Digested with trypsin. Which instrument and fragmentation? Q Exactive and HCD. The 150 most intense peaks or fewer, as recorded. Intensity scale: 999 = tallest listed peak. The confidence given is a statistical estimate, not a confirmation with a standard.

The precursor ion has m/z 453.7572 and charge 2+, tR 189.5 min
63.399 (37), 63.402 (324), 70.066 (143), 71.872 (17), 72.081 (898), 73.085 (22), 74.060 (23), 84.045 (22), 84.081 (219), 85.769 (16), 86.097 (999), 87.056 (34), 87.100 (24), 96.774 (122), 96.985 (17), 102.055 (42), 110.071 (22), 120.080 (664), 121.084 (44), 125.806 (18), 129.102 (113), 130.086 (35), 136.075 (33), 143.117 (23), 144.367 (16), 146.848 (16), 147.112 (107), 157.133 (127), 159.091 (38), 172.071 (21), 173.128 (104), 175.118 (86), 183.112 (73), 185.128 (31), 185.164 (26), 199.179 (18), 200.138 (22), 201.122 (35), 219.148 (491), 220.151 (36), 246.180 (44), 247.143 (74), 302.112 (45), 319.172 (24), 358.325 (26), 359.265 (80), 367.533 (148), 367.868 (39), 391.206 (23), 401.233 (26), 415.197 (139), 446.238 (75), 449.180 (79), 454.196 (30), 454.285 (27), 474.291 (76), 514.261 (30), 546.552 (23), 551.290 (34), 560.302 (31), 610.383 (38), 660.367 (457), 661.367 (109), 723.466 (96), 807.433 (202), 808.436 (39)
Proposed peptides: {"VFWDLVK": "firm"}
Modified residues: none | Formula: C46H67N9O10 | Intensity explained: 71% | Cleavages seen: 6 of 6
Peak identities: y1 at 147.112, y2 at 246.180, y3 at 359.265, y4 at 474.291, y5 at 660.367, y6 at 807.433, b2 at 247.143, y1-H2O at 129.102, y1-NH3 at 130.086, a2 at 219.148, int WD at 302.112, int WDL at 415.197, int FWD at 449.180, int WDLV at 514.261, immonium V at 72.081, immonium K-NH3 at 84.081, immonium L/I at 86.097, immonium F at 120.080, immonium W at 159.091, immonium V isotope at 73.085, immonium L/I isotope at 87.100, immonium F isotope at 121.084, a2 isotope at 220.151, y5 isotope at 661.367, y6 isotope at 808.436